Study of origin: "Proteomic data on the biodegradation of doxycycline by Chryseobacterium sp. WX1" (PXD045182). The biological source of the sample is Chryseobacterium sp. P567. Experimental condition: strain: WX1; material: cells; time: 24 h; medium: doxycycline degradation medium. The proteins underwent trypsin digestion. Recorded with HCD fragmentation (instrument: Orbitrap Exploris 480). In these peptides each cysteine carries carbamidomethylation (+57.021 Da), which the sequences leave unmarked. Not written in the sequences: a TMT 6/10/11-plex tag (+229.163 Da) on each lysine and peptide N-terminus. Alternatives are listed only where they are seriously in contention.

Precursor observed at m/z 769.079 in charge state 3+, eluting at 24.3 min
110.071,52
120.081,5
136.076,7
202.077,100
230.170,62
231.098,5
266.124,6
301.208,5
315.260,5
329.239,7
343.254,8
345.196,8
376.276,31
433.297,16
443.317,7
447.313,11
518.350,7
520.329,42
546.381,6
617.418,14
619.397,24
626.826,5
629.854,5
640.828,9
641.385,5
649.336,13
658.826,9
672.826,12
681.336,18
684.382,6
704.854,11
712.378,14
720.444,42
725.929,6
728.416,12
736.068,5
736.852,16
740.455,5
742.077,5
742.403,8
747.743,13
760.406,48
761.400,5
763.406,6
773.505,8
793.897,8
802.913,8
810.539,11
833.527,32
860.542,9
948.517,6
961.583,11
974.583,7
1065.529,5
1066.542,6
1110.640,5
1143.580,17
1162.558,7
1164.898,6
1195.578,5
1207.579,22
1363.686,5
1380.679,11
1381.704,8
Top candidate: AM[Oxidation]IGSVSNSDHQLTVSGK
Confidence in the match: 0.99
Explained intensity: 45%; Backbone bonds with an ion: 9 of 17; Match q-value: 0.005; Neutral mass: 2304.215 Da; Cleavage: one end was not made by the enzyme
Ions assigned:
110.071,52 = immonium H
120.081,5 = unknown
136.076,7 = unknown
202.077,100 = unknown
230.170,62 = tag ion
231.098,5 = unknown
266.124,6 = unknown
301.208,5 = b1
315.260,5 = unknown
329.239,7 = unknown
343.254,8 = unknown
345.196,8 = unknown
376.276,31 = y1
433.297,16 = y2
443.317,7 = unknown
447.313,11 = unknown
518.350,7 = unknown
520.329,42 = y3
546.381,6 = unknown
617.418,14 = unknown
619.397,24 = y4
626.826,5 = unknown
629.854,5 = unknown
640.828,9 = unknown
641.385,5 = b5-64
649.336,13 = unknown
658.826,9 = unknown
672.826,12 = b11(2+)
681.336,18 = unknown
684.382,6 = unknown
704.854,11 = unknown
712.378,14 = unknown
720.444,42 = y5
725.929,6 = unknown
728.416,12 = unknown
736.068,5 = unknown
736.852,16 = b12(2+)
740.455,5 = unknown
742.077,5 = unknown
742.403,8 = unknown
747.743,13 = prec-64(3+)
760.406,48 = unknown
761.400,5 = unknown
763.406,6 = prec-17(3+)
773.505,8 = unknown
793.897,8 = unknown
802.913,8 = unknown
810.539,11 = unknown
833.527,32 = y6
860.542,9 = unknown
948.517,6 = unknown
961.583,11 = y7
974.583,7 = unknown
1065.529,5 = unknown
1066.542,6 = unknown
1110.640,5 = unknown
1143.580,17 = b10-64
1162.558,7 = unknown
1164.898,6 = unknown
1195.578,5 = unknown
1207.579,22 = b10
1363.686,5 = unknown
1380.679,11 = unknown
1381.704,8 = unknown